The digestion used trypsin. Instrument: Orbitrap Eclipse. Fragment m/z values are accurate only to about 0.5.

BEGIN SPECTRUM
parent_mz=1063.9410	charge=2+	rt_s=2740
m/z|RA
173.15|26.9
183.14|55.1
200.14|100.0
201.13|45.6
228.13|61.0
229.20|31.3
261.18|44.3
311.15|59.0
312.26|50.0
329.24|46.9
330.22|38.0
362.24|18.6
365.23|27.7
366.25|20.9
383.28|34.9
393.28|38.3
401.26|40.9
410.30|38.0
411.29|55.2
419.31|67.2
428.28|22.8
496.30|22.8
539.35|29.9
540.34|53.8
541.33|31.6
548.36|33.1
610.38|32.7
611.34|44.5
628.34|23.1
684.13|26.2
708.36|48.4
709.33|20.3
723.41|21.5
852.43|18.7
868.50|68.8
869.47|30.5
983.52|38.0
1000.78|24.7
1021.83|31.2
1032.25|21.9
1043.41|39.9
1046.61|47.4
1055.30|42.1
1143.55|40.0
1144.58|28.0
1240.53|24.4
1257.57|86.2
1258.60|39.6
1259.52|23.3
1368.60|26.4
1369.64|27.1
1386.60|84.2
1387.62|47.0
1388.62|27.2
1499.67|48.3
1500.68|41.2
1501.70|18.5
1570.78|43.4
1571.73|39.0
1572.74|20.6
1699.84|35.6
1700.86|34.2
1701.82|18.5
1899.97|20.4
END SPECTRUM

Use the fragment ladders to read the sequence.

Precursor at m/z 1063.9410 and 2+, hence neutral mass 2125.867 Da.

Reading the y ions from the C-terminus, with water plus a proton (19.018) as the start:
y? 261.18: +242.16 = tentatively E + L/I, or K/Q + N, order unknown
y? 362.24: +101.06 = T
y? 419.31: +57.07 = G
y? 548.36: +129.05 = E
y? 708.36: +160.00 = C(+57.02)
y? 868.50: +160.14 = C(+57.02)
y? 983.52: +115.02 = D
y? 1143.55: +160.03 = C(+57.02)
y? 1257.57: +114.02 = N
y? 1386.60: +129.03 = E
y? 1499.67: +113.07 = L/I
y? 1570.78: +71.11 = A
y? 1699.84: +129.06 = E
y? 1899.97: +200.13 = tentatively A + E, or L/I + S, or T + V, order unknown
What is left from the last y ion to MH+: 226.90 = tentatively A + R, or K/Q + V, or L/I + N, order unknown

Here is the b series, read from the N-terminus and starting from a proton (1.007):
b2 228.13: +227.12 = tentatively A + R, or K/Q + V, or L/I + N, order unknown
b3 329.24: +101.11 = T
b4 428.28: +99.04 = V
b6 628.34: +200.06 = tentatively A + E, or L/I + S, or T + V, order unknown

The steps fix <gap 227.12>TVEALENC[Carbamidomethyl]DC[Carbamidomethyl]C[Carbamidomethyl]EGT<gap 242.16>, where a mass stands for residues that they leave open. I and L are not distinguished.

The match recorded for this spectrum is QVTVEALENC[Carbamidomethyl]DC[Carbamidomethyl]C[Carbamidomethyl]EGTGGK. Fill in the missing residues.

227.12: QV, 227.127 by calculation
242.16: GGK, 242.138 by calculation
The whole peptide comes to 2125.871 Da, against 2125.867 measured.

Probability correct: 0.99
Fragment matches: 200.14 = a2, 228.13 = b2, 261.18 = y3, 329.24 = b3, 362.24 = y4, 410.30 = b4-H2O, 411.29 = b4-NH3, 419.31 = y5, 428.28 = b4, 539.35 = b5-H2O, 540.34 = b5-NH3, 548.36 = y6, 610.38 = b6-H2O, 611.34 = b6-NH3, 628.34 = b6, 708.36 = y7, 709.33 = y7 M+1, 723.41 = b7-H2O, 852.43 = b8-H2O, 868.50 = y8, 869.47 = y8 M+1, 983.52 = y9, 1055.30 = prec-H2O^2+, 1143.55 = y10, 1240.53 = y11-NH3, 1257.57 = y11, 1258.60 = y11 M+1, 1368.60 = y12-H2O, 1369.64 = y12-NH3, 1386.60 = y12, 1387.62 = y12 M+1, 1499.67 = y13, 1500.68 = y13 M+1, 1570.78 = y14, 1571.73 = y14 M+1, 1699.84 = y15, 1700.86 = y15 M+1, 1899.97 = y17